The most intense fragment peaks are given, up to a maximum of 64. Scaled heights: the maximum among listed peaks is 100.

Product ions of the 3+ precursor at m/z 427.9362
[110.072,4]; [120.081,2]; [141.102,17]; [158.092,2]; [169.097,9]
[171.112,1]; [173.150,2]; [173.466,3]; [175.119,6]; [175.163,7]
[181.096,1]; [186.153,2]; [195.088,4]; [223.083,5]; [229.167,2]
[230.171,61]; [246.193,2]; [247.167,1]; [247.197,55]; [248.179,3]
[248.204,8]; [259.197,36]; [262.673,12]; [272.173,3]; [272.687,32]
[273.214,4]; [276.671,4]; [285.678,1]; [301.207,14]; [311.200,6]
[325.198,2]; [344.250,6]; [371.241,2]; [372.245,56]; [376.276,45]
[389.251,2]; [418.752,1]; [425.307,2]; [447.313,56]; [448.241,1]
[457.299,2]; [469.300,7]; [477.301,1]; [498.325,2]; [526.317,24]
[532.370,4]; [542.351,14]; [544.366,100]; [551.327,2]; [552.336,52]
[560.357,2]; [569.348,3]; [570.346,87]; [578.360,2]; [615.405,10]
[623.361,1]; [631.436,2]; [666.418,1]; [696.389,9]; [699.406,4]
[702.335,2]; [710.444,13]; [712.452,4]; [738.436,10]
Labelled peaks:
- y1 +K(+229.16), 376.276
- y2 +A, 447.313
- y3 +P, 544.366
- y3 2+, 272.687
- y4 +A, 615.405
- y5 +P, 712.452
- b1 +(+229.16)-A, 301.207
- b2 +A, 372.245
- b3 +P, 469.300
- b4 +T, 570.346
- b6 +PA, 738.436
- b4-H2O, 552.336
- a1, 273.214
- a2, 344.250
- a4, 542.351
- a6, 710.444
- int. AP-CO, 141.102
- int. AP, 169.097
- whole tag, 230.171
Sequence: (+229.16)-AAPTPAPAK(+229.16), very high
Elemental formula: C53[13C]8H102N12[15N]2O15
Matched intensity: 71%
Cleavages seen: 8 of 8
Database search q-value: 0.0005
Protein's organism: Chlamydomonas reinhardtii
Order not fixed by the main ion series: none

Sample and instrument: The sample was obtained from Chlamydomonas reinhardtii. Recorded for this sample: material: extracellular vesicles from culture medium. Protein digestion was performed with trypsin. Acquisition: HCD on Orbitrap Fusion.